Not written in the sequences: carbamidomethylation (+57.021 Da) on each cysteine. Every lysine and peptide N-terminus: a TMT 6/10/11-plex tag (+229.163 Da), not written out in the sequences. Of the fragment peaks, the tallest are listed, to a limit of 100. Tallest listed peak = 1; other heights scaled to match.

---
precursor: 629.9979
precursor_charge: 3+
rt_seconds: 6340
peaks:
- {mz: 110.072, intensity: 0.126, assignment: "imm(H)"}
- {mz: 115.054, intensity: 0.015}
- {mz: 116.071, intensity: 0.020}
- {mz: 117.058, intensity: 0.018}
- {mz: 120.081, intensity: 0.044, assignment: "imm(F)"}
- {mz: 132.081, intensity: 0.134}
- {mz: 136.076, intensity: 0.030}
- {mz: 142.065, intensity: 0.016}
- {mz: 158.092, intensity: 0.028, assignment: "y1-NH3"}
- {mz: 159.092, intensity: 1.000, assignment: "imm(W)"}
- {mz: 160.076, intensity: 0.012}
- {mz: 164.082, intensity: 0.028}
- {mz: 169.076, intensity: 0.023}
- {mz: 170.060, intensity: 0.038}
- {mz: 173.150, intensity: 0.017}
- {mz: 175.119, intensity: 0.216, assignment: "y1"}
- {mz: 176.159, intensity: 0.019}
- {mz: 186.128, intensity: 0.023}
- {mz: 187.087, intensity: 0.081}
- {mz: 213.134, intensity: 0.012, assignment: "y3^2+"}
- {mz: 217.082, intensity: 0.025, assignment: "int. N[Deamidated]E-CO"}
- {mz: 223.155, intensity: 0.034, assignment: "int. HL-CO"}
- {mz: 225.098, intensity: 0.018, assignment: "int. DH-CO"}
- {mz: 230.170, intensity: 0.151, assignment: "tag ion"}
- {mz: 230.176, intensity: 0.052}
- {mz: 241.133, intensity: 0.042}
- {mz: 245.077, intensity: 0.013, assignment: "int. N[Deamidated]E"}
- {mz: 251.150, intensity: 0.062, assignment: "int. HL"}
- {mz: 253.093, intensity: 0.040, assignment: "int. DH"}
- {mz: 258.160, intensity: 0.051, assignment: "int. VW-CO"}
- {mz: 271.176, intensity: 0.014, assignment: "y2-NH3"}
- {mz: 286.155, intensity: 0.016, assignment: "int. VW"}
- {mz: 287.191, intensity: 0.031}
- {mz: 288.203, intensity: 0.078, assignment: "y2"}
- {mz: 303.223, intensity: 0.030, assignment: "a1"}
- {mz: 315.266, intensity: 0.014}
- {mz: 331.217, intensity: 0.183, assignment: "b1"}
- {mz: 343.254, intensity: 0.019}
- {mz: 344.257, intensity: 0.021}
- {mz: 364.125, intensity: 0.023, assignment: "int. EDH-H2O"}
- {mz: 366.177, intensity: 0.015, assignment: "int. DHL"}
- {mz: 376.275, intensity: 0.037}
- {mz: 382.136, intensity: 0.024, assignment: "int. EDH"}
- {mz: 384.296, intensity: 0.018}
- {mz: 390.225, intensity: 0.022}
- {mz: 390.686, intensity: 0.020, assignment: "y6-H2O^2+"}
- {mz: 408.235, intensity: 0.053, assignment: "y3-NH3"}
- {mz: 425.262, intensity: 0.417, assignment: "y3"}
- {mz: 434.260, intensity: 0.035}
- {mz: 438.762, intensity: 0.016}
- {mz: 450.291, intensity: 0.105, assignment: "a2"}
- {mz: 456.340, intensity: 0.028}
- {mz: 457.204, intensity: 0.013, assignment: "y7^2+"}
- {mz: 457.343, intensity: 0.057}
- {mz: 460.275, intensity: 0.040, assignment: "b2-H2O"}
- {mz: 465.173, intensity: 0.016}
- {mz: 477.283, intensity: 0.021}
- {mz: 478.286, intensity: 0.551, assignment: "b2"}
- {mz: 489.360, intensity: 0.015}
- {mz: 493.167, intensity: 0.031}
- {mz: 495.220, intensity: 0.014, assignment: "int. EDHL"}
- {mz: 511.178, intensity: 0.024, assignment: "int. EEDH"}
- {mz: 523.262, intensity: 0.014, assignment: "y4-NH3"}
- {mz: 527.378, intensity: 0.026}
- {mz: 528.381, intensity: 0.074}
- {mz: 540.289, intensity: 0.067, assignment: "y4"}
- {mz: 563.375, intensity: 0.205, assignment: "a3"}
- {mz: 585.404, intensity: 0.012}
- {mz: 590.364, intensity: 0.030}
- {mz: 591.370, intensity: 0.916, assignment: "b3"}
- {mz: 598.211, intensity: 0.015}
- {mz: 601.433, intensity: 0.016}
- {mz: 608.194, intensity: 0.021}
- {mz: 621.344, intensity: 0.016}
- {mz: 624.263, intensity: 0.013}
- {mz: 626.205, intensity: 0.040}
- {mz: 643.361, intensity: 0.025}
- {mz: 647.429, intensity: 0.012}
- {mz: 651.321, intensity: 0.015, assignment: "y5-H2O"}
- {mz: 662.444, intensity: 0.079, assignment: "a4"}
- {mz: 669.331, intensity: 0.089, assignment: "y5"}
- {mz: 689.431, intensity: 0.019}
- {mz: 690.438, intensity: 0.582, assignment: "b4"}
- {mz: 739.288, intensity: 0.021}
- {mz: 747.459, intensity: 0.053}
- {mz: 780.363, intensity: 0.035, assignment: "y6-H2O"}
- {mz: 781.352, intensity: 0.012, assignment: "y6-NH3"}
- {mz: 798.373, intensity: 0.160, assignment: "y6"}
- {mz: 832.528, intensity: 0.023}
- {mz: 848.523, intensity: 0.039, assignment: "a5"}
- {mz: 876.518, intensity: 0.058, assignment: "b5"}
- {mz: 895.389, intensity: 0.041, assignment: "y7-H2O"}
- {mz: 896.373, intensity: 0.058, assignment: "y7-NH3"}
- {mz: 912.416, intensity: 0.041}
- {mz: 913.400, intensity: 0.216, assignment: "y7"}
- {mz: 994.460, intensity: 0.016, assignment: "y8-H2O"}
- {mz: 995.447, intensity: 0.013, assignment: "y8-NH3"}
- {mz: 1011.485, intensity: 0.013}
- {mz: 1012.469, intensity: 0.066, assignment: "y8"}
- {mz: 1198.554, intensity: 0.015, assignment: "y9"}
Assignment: TFLVWVN[Deamidated]EEDHLR
Assignment confidence: confident, 99%
Modified residues: deamidation on N7
Monoisotopic mass: 1886.9730 Da
Precursor mass error: -0.6 ppm
Organism: Homo sapiens
Observed mass: 1886.972 Da

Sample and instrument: Sampled organism(s): Homo sapiens. Sample details: run type: fraction series; material: cells; fraction: 4. Proteins were subjected to digestion with trypsin. The spectra come from Q Exactive HF, and fragmentation was by HCD.